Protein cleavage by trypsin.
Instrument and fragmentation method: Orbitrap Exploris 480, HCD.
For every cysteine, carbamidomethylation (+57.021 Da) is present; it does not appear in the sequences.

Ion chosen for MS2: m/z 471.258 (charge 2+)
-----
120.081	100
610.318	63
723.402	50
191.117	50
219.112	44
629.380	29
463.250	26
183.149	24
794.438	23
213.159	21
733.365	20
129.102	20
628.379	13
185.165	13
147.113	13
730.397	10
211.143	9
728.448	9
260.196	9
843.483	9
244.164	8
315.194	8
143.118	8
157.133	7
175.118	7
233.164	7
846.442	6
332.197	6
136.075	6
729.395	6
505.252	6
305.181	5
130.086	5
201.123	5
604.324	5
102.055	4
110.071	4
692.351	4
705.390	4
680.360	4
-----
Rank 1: FAIFGTSAK (99%)
PTMs: none; Formula: C45H68N10O12; Calculated mass: 940.5018 Da; Matched intensity: 62%; Bonds covered: 6 of 8; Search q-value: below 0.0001; Observed mass: 940.501 Da; Order not fixed by the main ion series: G5-T6, S7-A8
Fragment ions: 120.081 is imm(F), 129.102 is y1-18, 130.086 is y1-17, 147.113 is y1, 191.117 is a2, 201.123 is y2-17, 219.112 is b2, 305.181 is y3, 332.197 is b3, 463.250 is y5, 610.318 is y6, 705.390 is y7-18, 723.402 is y7, 794.438 is y8